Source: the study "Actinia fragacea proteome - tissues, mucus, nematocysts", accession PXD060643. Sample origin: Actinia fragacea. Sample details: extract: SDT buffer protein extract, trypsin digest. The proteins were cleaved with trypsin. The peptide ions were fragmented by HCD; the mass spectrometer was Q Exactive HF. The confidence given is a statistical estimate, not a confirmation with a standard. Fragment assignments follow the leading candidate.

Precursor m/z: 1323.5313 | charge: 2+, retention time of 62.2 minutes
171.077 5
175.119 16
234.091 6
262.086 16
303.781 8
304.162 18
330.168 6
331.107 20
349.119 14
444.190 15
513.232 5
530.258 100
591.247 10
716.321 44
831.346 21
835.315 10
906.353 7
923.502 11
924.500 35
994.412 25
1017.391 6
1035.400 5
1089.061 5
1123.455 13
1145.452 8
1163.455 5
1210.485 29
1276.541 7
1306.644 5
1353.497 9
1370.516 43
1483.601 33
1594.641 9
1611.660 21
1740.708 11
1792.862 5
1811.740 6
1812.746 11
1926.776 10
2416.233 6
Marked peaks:
y1 +R 175.119
y2 +E 304.162
y4 +PE 530.258
y6 +GE 716.321
y7 +D 831.346
y8 +Y 994.412
y9 +E 1123.455
y10 +S 1210.485
y11 +C[+57.0215] 1370.516
y12 +L 1483.601
y13 +Q 1611.660
y14 +E 1740.708
y15 +A 1811.740
y16 +D 1926.776
b2 +C[+57.0215]T 262.086
b3 +S 349.119
b5 +LE 591.247
b7 +ED 835.315
b8 +A 906.353
b9 +E 1035.400
b10 +Q 1163.455
b11 +L 1276.541
y4-NH3 513.232
y11-NH3 1353.497
y13-NH3 1594.641
b3-H2O 331.107
b4-H2O 444.190
b9-H2O 1017.391
b10-H2O 1145.452
a2 234.091
internal-SLE 330.168
y15 isotope 1812.746
Peptide: C[+57.0215]TSLEEDAEQLC[+57.0215]SEYDGEPEER
Probability correct: 0.99
Modified residues: carbamidomethylation on C1 and carbamidomethylation on C12; Chemical formula: C105H160N28O48S2; Theoretical neutral mass: 2645.0381 Da; Precursor mass error: +3.7 ppm; Cleavages seen: 17 of 21; From protein: Spectrin beta chain (LOC116290061, A0A6P8HCV3); Location: 1055-1076; Order not shown by the fragments: C1-T2, L4-E5, G17-E18, P19-E20